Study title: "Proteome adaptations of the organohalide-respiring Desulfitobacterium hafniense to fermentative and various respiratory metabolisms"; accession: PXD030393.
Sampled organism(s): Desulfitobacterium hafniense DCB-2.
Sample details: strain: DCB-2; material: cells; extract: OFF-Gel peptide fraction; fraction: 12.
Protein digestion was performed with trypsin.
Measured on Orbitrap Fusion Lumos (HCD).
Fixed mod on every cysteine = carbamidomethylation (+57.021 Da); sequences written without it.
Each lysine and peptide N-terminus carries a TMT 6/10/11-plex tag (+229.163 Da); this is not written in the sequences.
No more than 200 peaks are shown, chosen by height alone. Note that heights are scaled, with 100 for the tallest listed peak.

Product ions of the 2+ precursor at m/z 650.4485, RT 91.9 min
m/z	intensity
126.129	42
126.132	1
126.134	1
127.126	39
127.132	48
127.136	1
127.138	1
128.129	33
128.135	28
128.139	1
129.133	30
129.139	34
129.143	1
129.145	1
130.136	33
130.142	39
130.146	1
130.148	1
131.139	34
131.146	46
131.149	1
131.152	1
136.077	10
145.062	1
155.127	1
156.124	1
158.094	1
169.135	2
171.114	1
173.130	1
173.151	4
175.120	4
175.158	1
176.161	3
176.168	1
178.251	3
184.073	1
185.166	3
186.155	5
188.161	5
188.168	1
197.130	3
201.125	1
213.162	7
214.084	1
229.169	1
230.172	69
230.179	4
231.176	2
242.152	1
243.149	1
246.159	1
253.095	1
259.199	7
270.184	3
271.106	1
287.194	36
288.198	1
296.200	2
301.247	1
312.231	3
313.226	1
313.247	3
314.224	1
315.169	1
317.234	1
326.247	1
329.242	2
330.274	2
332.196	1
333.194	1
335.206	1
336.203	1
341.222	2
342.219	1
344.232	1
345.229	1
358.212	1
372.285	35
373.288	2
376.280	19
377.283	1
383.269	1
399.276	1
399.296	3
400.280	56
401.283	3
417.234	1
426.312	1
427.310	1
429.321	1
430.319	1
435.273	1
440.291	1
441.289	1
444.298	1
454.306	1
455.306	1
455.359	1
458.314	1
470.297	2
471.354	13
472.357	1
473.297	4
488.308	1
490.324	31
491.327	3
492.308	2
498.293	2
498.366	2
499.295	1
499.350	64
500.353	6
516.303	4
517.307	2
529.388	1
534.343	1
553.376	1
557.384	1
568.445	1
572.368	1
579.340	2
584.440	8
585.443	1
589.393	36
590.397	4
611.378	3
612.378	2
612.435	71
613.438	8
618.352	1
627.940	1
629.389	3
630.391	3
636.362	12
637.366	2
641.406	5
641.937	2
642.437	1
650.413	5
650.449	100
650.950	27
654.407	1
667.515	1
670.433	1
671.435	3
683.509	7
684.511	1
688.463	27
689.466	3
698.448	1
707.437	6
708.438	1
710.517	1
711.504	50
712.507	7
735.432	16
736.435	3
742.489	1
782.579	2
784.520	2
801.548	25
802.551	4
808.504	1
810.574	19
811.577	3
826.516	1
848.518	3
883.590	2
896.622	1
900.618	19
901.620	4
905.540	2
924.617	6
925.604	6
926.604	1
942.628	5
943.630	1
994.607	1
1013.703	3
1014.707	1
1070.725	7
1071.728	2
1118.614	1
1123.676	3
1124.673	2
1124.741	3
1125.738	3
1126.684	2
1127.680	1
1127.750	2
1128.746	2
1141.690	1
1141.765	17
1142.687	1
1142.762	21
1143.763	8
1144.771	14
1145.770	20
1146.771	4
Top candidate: GIVLVVNK - very high
Precursor error: +10.2 ppm
Bond coverage: 7 of 7
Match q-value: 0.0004
Protein's organism: Desulfitobacterium hafniense
Neutral mass: 1298.882 Da
Order not fixed by the main ion series: none
Annotation: y(1) = 376.280 | y(2) = 490.324 | y(3) = 589.393 | y(4) = 688.463 | y(5) = 801.548 | y(6) = 900.618 | y(7) = 1013.703 | b(1) = 287.194 | b(2) = 400.280 | b(3) = 499.350 | b(4) = 612.435 | b(5) = 711.504 | b(6) = 810.574 | b(7) = 924.617 | y(2)-NH3 = 473.297 | y(3)-NH3 = 572.368 | y(4)-NH3 = 671.435 | y(5)-NH3 = 784.520 | y(6)-NH3 = 883.590 | a(1) = 259.199 | a(2) = 372.285 | a(3) = 471.354 | a(4) = 584.440 | a(5) = 683.509 | a(6) = 782.579 | a(7) = 896.622 | parent-NH3^2 = 641.937 | parent^2 = 650.449 | internal IV-CO = 185.166 | internal IV = 213.162 | internal VLV = 312.231 | internal IVL = 326.247 | cleaved tag = 230.172 | reporter ion = 126.129 | reporter ion = 126.132 | reporter ion = 126.134 | reporter ion = 127.126 | reporter ion = 127.132 | reporter ion = 127.136 | reporter ion = 127.138 | reporter ion = 128.129 | reporter ion = 128.135 | reporter ion = 128.139 | reporter ion = 129.133 | reporter ion = 129.139 | reporter ion = 129.143 | reporter ion = 129.145 | reporter ion = 130.136 | reporter ion = 130.142 | reporter ion = 130.146 | reporter ion = 130.148 | reporter ion = 131.139 | reporter ion = 131.146 | reporter ion = 131.149 | reporter ion = 131.152 | cleaved tag+i = 231.176 | b(1)+i = 288.198 | a(2)+i = 373.288 | y(1)+i = 377.283 | b(2)+i = 401.283 | a(3)+i = 472.357 | y(2)+i = 491.327 | b(3)+i = 500.353 | a(4)+i = 585.443 | y(3)+i = 590.397 | b(4)+i = 613.438 | parent-NH3^2+i = 642.437 | parent^2+i = 650.950 | a(5)+i = 684.511 | y(4)+i = 689.466 | b(5)+i = 712.507 | y(5)+i = 802.551 | b(6)+i = 811.577 | y(6)+i = 901.620 | y(7)+i = 1014.707